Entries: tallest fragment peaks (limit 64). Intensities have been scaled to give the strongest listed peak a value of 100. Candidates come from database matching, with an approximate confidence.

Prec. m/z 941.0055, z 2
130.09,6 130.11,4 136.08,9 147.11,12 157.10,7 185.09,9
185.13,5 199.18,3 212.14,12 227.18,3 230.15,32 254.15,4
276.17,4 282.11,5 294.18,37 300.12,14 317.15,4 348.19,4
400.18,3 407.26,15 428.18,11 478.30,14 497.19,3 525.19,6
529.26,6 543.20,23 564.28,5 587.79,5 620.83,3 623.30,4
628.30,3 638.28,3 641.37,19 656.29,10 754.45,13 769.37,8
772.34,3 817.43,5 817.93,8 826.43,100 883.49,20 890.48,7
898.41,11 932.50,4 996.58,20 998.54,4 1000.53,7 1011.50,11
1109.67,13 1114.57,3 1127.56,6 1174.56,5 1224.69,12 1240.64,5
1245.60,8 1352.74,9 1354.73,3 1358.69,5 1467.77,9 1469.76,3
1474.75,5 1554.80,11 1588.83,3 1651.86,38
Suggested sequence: TKPSDQDLLEIYALFK
Match confidence: near certain, 99%
Bonds covered: 15 of 15
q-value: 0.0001
Taxon: Psylliodes chrysocephalus
Order not fixed by the main ion series: none
What each peak is:
130.09 y1-NH3+
136.08 immonium Y
147.11 y1+
157.10 internal PS-CO
185.09 internal PS
185.13 internal AL
199.18 internal LL-CO
212.14 b2-H2O+
227.18 internal LL
230.15 b2+
276.17 y2-H2O+
282.11 internal PSD-H2O
294.18 y2+
300.12 internal PSD
348.19 internal IYA
407.26 y3+
428.18 internal PSDQ
478.30 y4+
529.26 b5+
543.20 internal PSDQD
564.28 b10++
620.83 b11++
641.37 y5+
656.29 internal PSDQDL
754.45 y6+
772.34 b7+
817.43 y14-H2O++
817.93 y14-NH3++
826.43 y14++
883.49 y7+
890.48 y15++
932.50 precursor-NH3++
996.58 y8+
1109.67 y9+
1127.56 b10+
1224.69 y10+
1240.64 b11+
1352.74 y11+
1467.77 y12+
1474.75 b13+
1554.80 y13+
1651.86 y14+

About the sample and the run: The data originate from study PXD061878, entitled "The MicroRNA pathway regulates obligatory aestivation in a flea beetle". Origin (species): Psylliodes chrysocephalus. Sample details: material: whole body, adult females (pool of 4). Cleaved with trypsin. Spectra were recorded on Q Exactive using HCD fragmentation.